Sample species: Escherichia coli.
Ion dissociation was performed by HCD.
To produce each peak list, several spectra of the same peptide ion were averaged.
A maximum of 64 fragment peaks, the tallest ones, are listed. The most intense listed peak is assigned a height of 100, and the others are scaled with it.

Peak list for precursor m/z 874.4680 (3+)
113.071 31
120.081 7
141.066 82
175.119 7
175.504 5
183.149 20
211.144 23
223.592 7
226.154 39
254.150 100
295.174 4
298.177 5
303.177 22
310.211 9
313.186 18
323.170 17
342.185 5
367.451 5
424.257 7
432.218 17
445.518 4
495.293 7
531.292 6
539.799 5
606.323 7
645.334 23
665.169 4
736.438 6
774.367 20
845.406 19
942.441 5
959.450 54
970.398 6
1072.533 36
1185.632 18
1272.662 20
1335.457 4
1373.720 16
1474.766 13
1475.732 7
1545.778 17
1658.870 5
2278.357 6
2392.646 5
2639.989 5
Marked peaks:
m/z 175.119: y1
m/z 303.177: y2
m/z 432.218: y3
m/z 531.292: y4
m/z 645.334: y5
m/z 323.170: y5++
m/z 774.367: y6
m/z 845.406: y7
m/z 959.450: y8
m/z 1072.533: y9
m/z 1185.632: y10
m/z 1272.662: y11
m/z 1373.720: y12
m/z 1474.766: y13
m/z 1545.778: y14
m/z 1658.870: y15
m/z 141.066: b1
m/z 254.150: b2
m/z 942.441: y8-NH3
m/z 113.071: a1
m/z 226.154: a2
m/z 313.186: a3
m/z 183.149: int. PL-CO
m/z 211.144: int. PL
m/z 298.177: int. LSP
m/z 310.211: int. PLV
m/z 424.257: int. PLVN
m/z 495.293: int. PLVNA
Peptide matches:
* [Carbamyl]-PLSPLVNAGAIATTSLINAENVEQR [99%]
Mods: carbamylation on the N-terminus | Formula: C112H189N33O39 | Monoisotopic mass: 2620.3820 Da | Cleavages seen: 17 of 24 | Source protein: Glutaminase 1 (glsA1, P77454) | Position in protein: 111-135 | Organism: Escherichia coli